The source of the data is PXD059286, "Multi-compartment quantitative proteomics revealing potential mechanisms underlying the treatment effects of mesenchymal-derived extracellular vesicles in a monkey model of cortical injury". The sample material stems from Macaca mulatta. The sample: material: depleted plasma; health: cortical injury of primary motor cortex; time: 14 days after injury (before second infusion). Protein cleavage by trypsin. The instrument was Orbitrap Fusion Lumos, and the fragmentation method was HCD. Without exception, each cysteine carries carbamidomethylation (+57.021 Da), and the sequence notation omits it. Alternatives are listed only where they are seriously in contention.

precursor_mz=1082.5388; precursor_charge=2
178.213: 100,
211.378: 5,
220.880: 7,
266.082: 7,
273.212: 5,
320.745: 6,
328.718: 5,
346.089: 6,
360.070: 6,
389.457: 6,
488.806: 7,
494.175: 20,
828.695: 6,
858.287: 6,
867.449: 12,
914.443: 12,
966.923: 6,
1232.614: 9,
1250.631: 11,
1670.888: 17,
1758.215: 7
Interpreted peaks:
- y2 +SC, 266.082
- y4 +PM, 494.175
- y8, 914.443
- b8, 867.449
- b12, 1250.631
- b16, 1670.888
- b12-H2O, 1232.614
Peptide candidates: {"DHLHGPPLPQGTPPLLPMSC": 0.60, "none of these": 0.40}